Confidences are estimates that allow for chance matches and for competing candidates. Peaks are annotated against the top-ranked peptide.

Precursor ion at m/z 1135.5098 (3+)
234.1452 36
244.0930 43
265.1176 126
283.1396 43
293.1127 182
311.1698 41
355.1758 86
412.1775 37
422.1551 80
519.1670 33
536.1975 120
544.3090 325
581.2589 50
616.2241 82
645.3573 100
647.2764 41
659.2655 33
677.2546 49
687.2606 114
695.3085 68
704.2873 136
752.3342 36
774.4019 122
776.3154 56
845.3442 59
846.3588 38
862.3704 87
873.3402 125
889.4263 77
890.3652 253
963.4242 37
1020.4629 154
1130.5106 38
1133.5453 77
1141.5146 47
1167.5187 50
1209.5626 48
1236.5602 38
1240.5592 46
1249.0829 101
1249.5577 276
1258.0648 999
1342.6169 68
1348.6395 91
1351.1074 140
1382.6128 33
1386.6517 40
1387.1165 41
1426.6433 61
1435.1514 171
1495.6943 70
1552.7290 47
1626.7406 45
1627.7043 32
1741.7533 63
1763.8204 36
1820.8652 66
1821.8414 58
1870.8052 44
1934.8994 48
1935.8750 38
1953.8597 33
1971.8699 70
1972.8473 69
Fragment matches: 234.1452 -> y2 +SK, 544.3090 -> y5 +PNV, 645.3573 -> y6 +T, 774.4019 -> y7 +E, 889.4263 -> y8 +D, 1020.4629 -> y9 +M, 1133.5453 -> y10 +I, 1348.6395 -> y12 +SQ, 1495.6943 -> y13 +F, 1552.7290 -> y14 +G, 1763.8204 -> y16 +PN, 1820.8652 -> y17 +G, 1934.8994 -> y18 +N, 1130.5106 -> y21²⁺ +STH, 1209.5626 -> y23²⁺ +GT, 1258.0648 -> y24²⁺ +P, 1351.1074 -> y25²⁺ +W, 1386.6517 -> y26²⁺ +A, 1435.1514 -> y27²⁺ +P, 293.1127 -> b2 +YE, 422.1551 -> b3 +E, 536.1975 -> b4 +N, 704.2873 -> b6 +PA, 890.3652 -> b7 +W, 1249.0829 -> y24-H2O²⁺, 1342.6169 -> y25-NH3²⁺, 1426.6433 -> y27-NH3²⁺, 519.1670 -> b4-NH3, 616.2241 -> b5-NH3, 687.2606 -> b6-NH3, 873.3402 -> b7-NH3, 1249.5577 -> b23-H2O²⁺, 265.1176 -> a2, 862.3704 -> a7, 244.0930 -> internal EN, 283.1396 -> internal NPA, 311.1698 -> internal PNV, 355.1758 -> internal PAW
Best candidate: YEENPAWPGTSTHNGPNGFSQIMDETPNVSK [near certain]
Theoretical neutral mass: 3403.5051 Da; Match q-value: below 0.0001; Protein match: Zinc finger CCCH-type antiviral protein 1 (Zc3hav1, Q3UPF5)

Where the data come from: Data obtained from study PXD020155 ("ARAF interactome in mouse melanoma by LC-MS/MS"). The sample was obtained from Mus musculus. Sample conditions: strain: NRAS-mutated mouse melanoma cells; material: cultured melanoma cells; medium: HAM F-12 with 10% fetal bovine serum; extract: anti-ARAF immunoprecipitation, on-bead tryptic digest. Proteolysis was carried out with trypsin. MS/MS on Q Exactive HF-X, fragmentation by HCD.